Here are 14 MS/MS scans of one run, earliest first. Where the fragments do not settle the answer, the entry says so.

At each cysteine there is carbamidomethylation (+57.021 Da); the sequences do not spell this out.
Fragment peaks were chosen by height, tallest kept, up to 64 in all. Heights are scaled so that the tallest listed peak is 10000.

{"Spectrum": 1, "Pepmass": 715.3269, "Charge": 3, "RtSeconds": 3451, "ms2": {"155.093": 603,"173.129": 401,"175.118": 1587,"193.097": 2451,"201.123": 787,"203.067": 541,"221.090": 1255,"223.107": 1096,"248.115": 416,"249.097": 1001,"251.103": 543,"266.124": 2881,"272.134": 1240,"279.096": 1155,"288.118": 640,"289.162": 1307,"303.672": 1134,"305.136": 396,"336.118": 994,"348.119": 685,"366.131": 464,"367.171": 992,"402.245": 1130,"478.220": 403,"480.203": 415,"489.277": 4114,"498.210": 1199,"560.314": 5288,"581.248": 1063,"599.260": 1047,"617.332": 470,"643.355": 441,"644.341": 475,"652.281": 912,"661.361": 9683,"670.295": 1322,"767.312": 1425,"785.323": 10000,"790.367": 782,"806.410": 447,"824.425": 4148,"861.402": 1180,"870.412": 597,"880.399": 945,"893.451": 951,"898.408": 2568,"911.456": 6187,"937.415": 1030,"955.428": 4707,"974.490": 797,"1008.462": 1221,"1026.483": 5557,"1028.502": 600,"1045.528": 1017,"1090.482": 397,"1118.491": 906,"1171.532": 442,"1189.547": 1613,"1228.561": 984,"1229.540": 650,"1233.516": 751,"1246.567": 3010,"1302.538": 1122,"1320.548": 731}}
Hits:
#1 HQTMTADIGYDSYTASINR: 0.99
Ions assigned:
m/z 785.323: b7
m/z 661.361: y6
m/z 911.456: y8
m/z 1026.483: y9
m/z 560.314: y5
m/z 955.428: b9
m/z 824.425: y7
m/z 489.277: y4
m/z 1246.567: y11
m/z 266.124: b2
m/z 898.408: b8
m/z 193.097: int(GY-CO)
m/z 1189.547: y10
m/z 175.118: y1
m/z 767.312: b7-H2O
m/z 670.295: b6
m/z 289.162: y2
m/z 221.090: int(GY)
m/z 272.134: y2-NH3
m/z 498.210: b4
m/z 279.096: int(YD)
m/z 402.245: y3
m/z 1302.538: b12-H2O
m/z 223.107: int(SY-CO)
m/z 581.248: b5-H2O
m/z 599.260: b5
m/z 937.415: b9-H2O
m/z 249.097: b2-NH3
m/z 336.118: int(GYD)
m/z 367.171: b3
m/z 1228.561: y11-H2O
m/z 893.451: y8-H2O
m/z 880.399: b8-H2O
m/z 652.281: b6-H2O
m/z 1118.491: b10
m/z 201.123: int(SI)
m/z 1233.516: b11
m/z 1320.548: b12
m/z 348.119: int(YDS-H2O)
m/z 1229.540: y11-NH3
m/z 288.118: int(TAD)
m/z 870.412: a8
m/z 251.103: int(SY)
m/z 203.067: int(DS)
m/z 644.341: y6-NH3
m/z 366.131: int(YDS)
m/z 806.410: y7-H2O
m/z 1171.532: y10-H2O
m/z 643.355: y6-H2O
m/z 248.115: b2-H2O
m/z 480.203: b4-H2O
m/z 478.220: b9²⁺
m/z 173.129: int(SI-CO)

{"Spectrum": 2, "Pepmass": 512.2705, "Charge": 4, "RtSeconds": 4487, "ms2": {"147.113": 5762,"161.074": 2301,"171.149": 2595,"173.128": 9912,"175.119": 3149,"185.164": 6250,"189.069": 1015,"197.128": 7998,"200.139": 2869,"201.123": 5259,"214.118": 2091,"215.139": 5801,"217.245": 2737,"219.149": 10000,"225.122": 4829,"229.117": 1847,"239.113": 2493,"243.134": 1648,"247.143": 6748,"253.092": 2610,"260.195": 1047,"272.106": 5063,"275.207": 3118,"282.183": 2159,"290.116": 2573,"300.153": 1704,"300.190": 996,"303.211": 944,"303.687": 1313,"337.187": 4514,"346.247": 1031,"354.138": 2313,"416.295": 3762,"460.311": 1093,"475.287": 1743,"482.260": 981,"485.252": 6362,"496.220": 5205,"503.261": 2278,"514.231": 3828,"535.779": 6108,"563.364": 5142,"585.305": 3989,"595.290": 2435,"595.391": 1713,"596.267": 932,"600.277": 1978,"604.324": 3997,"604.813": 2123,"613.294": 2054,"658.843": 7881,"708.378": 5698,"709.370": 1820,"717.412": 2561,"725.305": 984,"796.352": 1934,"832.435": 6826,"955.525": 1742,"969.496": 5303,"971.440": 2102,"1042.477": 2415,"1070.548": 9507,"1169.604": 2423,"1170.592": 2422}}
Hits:
#1 ELGMTVVFVTHDIEEAKK: 0.99
Ions assigned:
m/z 219.149: int(VF-CO)
m/z 173.128: int(TV-CO)
m/z 1070.548: y9
m/z 658.843: y11²⁺
m/z 832.435: y7
m/z 247.143: int(VF)
m/z 485.252: y8²⁺
m/z 535.779: y9²⁺
m/z 215.139: a2
m/z 147.113: y1
m/z 708.378: y12²⁺
m/z 969.496: y8
m/z 201.123: int(TV)
m/z 272.106: int(GMT-H2O)
m/z 225.122: b2-H2O
m/z 604.324: y5
m/z 585.305: y10²⁺
m/z 514.231: b5-H2O
m/z 275.207: y2
m/z 200.139: int(AK)
m/z 253.092: int(HD)
m/z 290.116: int(GMT)
m/z 717.412: y6
m/z 239.113: int(TH)
m/z 1169.604: y10
m/z 354.138: int(THD)
m/z 161.074: int(GM-CO)
m/z 613.294: b6-H2O
m/z 229.117: int(DI)
m/z 475.287: y4
m/z 300.153: b3
m/z 243.134: b2
m/z 346.247: y3
m/z 189.069: int(GM)
m/z 300.190: int(TVV)

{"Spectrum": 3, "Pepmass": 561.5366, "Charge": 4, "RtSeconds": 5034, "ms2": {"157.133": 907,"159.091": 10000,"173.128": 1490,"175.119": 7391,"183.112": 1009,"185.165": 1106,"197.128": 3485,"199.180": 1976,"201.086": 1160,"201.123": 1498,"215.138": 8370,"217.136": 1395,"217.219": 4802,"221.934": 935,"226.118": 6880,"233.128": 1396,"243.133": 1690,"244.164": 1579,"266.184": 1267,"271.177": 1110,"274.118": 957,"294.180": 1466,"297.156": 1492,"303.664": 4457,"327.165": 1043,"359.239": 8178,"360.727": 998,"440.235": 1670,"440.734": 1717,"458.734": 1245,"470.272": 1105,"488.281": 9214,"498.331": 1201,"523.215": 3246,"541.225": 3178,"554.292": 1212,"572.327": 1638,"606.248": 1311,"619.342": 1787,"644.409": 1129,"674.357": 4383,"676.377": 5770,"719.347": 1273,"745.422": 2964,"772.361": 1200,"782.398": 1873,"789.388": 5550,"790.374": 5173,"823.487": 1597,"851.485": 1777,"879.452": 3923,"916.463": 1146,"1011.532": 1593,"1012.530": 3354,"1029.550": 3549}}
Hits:
#1 ELFKNHFIPQAEDWEALR: 0.90
Ions assigned:
m/z 159.091: imm W
m/z 488.281: y4
m/z 215.138: a2
m/z 359.239: y3
m/z 175.119: y1
m/z 226.118: int(PQ)
m/z 789.388: y6
m/z 674.357: y5
m/z 1029.550: b8
m/z 1012.530: b8-NH3
m/z 541.225: int(PQAED)
m/z 243.133: b2
m/z 1011.532: b8-H2O
m/z 297.156: int(PQA)
m/z 458.734: b7²⁺
m/z 772.361: y6-NH3
m/z 201.086: int(AE)
m/z 916.463: b7
m/z 271.177: y2-NH3
m/z 470.272: y4-H2O

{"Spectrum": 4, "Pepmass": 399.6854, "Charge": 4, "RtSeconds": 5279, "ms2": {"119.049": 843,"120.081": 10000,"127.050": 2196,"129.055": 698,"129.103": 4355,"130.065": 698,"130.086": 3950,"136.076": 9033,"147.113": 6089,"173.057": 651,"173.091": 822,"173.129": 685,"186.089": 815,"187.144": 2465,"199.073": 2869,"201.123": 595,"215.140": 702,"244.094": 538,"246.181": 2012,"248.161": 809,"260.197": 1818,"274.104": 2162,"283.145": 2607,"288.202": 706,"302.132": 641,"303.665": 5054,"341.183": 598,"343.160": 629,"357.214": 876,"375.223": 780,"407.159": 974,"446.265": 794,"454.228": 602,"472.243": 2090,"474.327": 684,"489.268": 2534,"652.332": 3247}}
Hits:
#1 [Gln->pyro-Glu]-QNNFEDETFLDIK: 0.90
Ions assigned:
m/z 120.081: imm F
m/z 147.113: y1
m/z 129.103: y1-H2O
m/z 130.086: y1-NH3
m/z 489.268: int(FLDI)
m/z 260.197: y2
m/z 357.214: y3-H2O
m/z 375.223: y3

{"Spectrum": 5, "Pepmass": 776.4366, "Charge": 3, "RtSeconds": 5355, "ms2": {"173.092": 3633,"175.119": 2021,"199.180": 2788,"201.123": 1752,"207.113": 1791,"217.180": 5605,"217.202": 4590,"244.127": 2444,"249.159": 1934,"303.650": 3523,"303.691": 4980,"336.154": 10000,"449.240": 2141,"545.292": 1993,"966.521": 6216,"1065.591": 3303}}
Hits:
#1 TAYIVITSDKGLVGAYNSTILK: 0.60
Ions assigned:
m/z 336.154: b3
m/z 966.521: y9
m/z 173.092: b2
m/z 1065.591: y10
m/z 244.127: int(DK)
m/z 449.240: b4

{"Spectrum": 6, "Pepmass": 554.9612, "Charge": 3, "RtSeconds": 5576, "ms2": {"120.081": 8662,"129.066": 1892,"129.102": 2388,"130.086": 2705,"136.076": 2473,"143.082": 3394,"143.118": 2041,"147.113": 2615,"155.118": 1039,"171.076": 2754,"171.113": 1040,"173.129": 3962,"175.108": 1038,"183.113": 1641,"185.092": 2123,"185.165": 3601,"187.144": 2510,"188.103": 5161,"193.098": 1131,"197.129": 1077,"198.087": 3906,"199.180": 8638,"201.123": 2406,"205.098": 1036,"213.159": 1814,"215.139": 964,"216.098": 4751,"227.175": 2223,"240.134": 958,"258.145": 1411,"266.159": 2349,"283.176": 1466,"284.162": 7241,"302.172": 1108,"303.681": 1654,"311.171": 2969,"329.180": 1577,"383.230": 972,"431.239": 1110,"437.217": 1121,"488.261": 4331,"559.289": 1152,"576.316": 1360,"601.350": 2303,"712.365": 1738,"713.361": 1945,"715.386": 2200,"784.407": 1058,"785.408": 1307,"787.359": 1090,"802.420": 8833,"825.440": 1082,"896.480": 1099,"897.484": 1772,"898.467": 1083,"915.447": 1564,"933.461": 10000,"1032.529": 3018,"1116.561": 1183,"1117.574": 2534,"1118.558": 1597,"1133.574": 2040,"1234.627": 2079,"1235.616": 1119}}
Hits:
#1 NTIVTTVMSNLGFHK at M+1: 0.90
Ions assigned:
m/z 933.461: y8
m/z 802.420: y7
m/z 120.081: imm F
m/z 284.162: int(VTT-H2O)
m/z 188.103: a2
m/z 216.098: b2
m/z 488.261: y4
m/z 173.129: int(VT-CO)
m/z 198.087: b2-H2O
m/z 185.165: int(IV-CO)
m/z 1032.529: y9
m/z 311.171: b3-H2O
m/z 130.086: y1-NH3
m/z 147.113: y1
m/z 187.144: int(TI-CO)
m/z 201.123: int(VT)
m/z 129.102: y1-H2O
m/z 266.159: y2-H2O
m/z 601.350: y5
m/z 715.386: y6
m/z 1234.627: y11
m/z 143.118: int(LG-CO)
m/z 1133.574: y10
m/z 213.159: int(IV)
m/z 183.113: int(VT-H2O)
m/z 329.180: b3
m/z 915.447: y8-H2O
m/z 785.408: y7-H2O M+1
m/z 1116.561: y10-NH3
m/z 431.239: y3
m/z 302.172: int(VTT)
m/z 197.129: int(TI-H2O)
m/z 784.407: y7-H2O
m/z 171.113: int(LG)
m/z 205.098: int(GF)
m/z 215.139: int(TI)

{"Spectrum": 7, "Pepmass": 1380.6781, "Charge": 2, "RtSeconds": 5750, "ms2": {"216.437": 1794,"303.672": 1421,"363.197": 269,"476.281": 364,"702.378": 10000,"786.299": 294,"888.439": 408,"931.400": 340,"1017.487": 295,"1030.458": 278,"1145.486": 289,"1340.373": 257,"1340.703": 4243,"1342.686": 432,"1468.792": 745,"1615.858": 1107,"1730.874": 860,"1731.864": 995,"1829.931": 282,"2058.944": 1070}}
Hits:
#1 TAQSWDNQVDFKPLLEADPEITSR: 0.90
Ions assigned:
m/z 702.378: y6
m/z 1340.703: y12
m/z 1615.858: y14
m/z 2058.944: b18
m/z 1731.864: y15 M+1
m/z 1730.874: y15
m/z 1468.792: y13
m/z 888.439: y8
m/z 476.281: y4
m/z 931.400: b8
m/z 1017.487: y9
m/z 786.299: b7-NH3
m/z 1145.486: b10
m/z 1829.931: y16
m/z 1030.458: b9
m/z 363.197: y3

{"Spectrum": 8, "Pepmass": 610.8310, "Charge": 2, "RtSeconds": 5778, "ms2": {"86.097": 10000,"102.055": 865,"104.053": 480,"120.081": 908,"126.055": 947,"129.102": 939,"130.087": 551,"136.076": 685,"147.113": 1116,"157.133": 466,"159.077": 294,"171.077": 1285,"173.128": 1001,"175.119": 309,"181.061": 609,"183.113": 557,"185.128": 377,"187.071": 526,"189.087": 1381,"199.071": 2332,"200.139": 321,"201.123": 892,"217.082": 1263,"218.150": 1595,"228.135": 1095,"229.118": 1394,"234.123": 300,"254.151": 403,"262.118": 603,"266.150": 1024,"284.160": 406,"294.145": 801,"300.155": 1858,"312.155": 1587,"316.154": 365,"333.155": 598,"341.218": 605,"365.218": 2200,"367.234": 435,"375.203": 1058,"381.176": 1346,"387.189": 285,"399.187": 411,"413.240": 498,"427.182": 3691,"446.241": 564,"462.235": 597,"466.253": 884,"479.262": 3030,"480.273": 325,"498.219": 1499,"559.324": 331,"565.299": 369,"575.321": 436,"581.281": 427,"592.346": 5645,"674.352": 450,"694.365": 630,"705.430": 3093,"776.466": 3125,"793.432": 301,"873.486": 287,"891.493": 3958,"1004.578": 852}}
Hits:
#1 ESLDAILNFAK: 0.99
Ions assigned:
m/z 86.097: imm L/I
m/z 592.346: y5
m/z 891.493: y8
m/z 427.182: b4-H2O
m/z 776.466: y7
m/z 705.430: y6
m/z 479.262: y4
m/z 199.071: b2-H2O
m/z 365.218: y3
m/z 218.150: y2
m/z 312.155: b3-H2O
m/z 498.219: b5-H2O
m/z 229.118: int(LD)
m/z 189.087: a2
m/z 217.082: b2
m/z 147.113: y1
m/z 228.135: int(LN)
m/z 375.203: int(LNF)
m/z 129.102: y1-H2O
m/z 120.081: imm F
m/z 201.123: y2-NH3
m/z 102.055: a1
m/z 1004.578: y9
m/z 341.218: int(ILN)
m/z 262.118: int(NF)
m/z 333.155: int(NFA)
m/z 462.235: y4-NH3
m/z 446.241: int(LNFA)
m/z 130.087: y1-NH3
m/z 413.240: int(LDAI)
m/z 157.133: int(AI-CO)
m/z 575.321: y5-NH3
m/z 185.128: int(AI)
m/z 200.139: y2-H2O
m/z 234.123: int(NF-CO)
m/z 873.486: y8-H2O
m/z 387.189: int(SLDA)
Likely interfering peptide: EGLMTTIHAYTGDQMVLDGPHR (4+, m/z 611.29): y1 175.119, b2 187.071, b3 300.155, y4 466.253, y5 581.281, y6 694.365, y7 793.432

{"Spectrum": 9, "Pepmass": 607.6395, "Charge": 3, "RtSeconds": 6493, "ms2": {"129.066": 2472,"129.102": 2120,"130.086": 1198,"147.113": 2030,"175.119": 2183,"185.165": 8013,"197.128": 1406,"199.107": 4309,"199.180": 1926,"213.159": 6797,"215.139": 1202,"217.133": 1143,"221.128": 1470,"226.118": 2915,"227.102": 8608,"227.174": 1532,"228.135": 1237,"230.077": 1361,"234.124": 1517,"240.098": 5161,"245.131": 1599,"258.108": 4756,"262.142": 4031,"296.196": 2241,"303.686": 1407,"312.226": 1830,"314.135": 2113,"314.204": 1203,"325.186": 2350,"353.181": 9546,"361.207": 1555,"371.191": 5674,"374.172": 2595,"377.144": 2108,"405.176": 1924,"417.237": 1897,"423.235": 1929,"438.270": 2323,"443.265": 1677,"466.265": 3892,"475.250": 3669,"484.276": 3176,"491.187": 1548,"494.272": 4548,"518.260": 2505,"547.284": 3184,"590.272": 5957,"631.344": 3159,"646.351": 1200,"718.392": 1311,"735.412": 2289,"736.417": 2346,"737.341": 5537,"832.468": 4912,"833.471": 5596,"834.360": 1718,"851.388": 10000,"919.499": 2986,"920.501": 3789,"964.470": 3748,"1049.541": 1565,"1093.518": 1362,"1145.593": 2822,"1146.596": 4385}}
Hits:
#1 EQLIFPEINFDNVDK: 0.99
Ions assigned:
m/z 851.388: y7
m/z 353.181: b3-H2O
m/z 590.272: y5
m/z 371.191: b3
m/z 737.341: y6
m/z 240.098: b2-H2O
m/z 258.108: b2
m/z 262.142: y2
m/z 466.265: b4-H2O
m/z 964.470: y8
m/z 475.250: y4
m/z 484.276: b4
m/z 631.344: b5
m/z 374.172: int(FPE)
m/z 129.102: y1-H2O
m/z 377.144: int(NFD)
m/z 147.113: y1
m/z 834.360: y7-NH3
m/z 361.207: y3
m/z 491.187: int(NFDN)
m/z 1093.518: y9
m/z 130.086: y1-NH3

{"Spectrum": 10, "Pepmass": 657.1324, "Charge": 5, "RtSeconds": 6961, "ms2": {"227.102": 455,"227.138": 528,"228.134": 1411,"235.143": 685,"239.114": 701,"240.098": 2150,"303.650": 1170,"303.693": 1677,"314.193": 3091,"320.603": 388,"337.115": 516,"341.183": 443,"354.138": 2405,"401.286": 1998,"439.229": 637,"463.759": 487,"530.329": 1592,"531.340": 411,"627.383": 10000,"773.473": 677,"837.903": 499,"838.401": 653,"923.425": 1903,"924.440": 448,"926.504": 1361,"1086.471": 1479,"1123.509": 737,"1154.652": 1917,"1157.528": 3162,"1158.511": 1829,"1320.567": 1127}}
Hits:
#1 GSNLHDLADYAYVQINDTHPSMVIPELIR: 0.90
Ions assigned:
m/z 627.383: y5
m/z 1157.528: b11
m/z 314.193: y5²⁺
m/z 354.138: int(DTH)
m/z 401.286: y3
m/z 1154.652: y10
m/z 923.425: b9
m/z 530.329: y4
m/z 1086.471: b10
m/z 228.134: int(NL)
m/z 1320.567: b12
m/z 239.114: int(TH)
m/z 227.102: int(PE)

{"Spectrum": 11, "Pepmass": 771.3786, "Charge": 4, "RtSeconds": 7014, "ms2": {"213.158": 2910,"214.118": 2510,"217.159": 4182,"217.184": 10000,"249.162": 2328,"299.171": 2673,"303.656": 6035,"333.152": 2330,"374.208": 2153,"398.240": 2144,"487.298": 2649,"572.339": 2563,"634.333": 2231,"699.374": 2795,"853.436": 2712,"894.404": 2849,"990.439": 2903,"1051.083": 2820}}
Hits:
#1 VLFNALYFADGNENLAHDLAMEM[Oxidation]IAQR: 0.40
#2 VLFNALYFADGNENLAHDLAM[Oxidation]EMIAQR: 0.20
Ions assigned (best match):
m/z 213.158: b2
m/z 894.404: y7
m/z 699.374: y6-CH4SO
m/z 299.171: int(NAL)
m/z 487.298: y4
m/z 333.152: int(FNA)
m/z 634.333: y5
m/z 374.208: y3

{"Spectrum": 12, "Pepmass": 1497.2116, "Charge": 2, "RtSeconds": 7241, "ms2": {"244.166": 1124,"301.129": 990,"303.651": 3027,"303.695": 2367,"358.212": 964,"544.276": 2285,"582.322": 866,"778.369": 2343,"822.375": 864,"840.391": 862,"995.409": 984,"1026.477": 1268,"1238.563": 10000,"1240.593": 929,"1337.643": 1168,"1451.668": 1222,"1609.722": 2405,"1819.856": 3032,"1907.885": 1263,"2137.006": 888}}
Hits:
#1 WNLGDGTITESPISANVPDFTSFGENPK: 0.90
Ions assigned:
m/z 1238.563: y11
m/z 1819.856: y17
m/z 1609.722: y15
m/z 778.369: y7
m/z 544.276: y5
m/z 1026.477: y9
m/z 1451.668: y13
m/z 1337.643: y12
m/z 244.166: y2
m/z 301.129: b2
m/z 358.212: y3
m/z 2137.006: y20
m/z 582.322: int(PISANV)
m/z 840.391: b8-NH3

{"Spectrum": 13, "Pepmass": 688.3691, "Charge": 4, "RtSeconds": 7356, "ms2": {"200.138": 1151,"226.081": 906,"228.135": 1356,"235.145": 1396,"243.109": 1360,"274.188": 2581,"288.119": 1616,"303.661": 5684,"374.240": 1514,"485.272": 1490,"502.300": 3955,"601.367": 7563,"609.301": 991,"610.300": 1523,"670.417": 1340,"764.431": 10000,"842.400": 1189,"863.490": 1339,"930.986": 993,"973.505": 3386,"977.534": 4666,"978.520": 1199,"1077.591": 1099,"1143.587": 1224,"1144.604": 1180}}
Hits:
#1 VKFNLENQLGITADMVNVYVQNIK: 0.90
Ions assigned:
m/z 764.431: y6
m/z 601.367: y5
m/z 977.534: y8
m/z 502.300: y4
m/z 973.505: b8
m/z 288.119: int(TAD)
m/z 374.240: y3
m/z 485.272: y4-NH3
m/z 243.109: int(NQ)
m/z 228.135: int(NL)
m/z 863.490: y7
m/z 200.138: int(NL-CO)

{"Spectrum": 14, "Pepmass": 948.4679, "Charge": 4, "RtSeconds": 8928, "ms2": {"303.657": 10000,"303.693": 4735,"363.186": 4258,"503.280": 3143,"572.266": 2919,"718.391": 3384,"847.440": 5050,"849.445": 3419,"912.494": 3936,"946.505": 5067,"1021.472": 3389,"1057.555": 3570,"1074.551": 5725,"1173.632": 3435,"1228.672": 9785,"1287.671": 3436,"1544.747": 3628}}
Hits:
#1 LFQEFLAVYDNTFENSSLQEQNVQVEEILTDK: 0.90
Ions assigned:
m/z 1074.551: y9
m/z 946.505: y8
m/z 847.440: y7
m/z 363.186: y3
m/z 1287.671: y11
m/z 1173.632: y10
m/z 849.445: b7
m/z 718.391: y6

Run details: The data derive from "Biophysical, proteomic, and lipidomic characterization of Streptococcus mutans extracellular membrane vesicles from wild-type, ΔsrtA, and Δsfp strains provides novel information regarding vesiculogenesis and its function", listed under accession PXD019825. Biological source: Streptococcus mutans serotype C. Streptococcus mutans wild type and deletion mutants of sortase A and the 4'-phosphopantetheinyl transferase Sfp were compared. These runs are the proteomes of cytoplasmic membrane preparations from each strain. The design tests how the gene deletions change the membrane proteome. Bligh and Dyer protein extraction, trypsin/Lys-C digestion, nanoLC on C18 with a 260 min gradient, Q Exactive HF Orbitrap, label-free, data-dependent acquisition. The peptides come from proteins digested with trypsin. The peptides were measured on Q Exactive HF.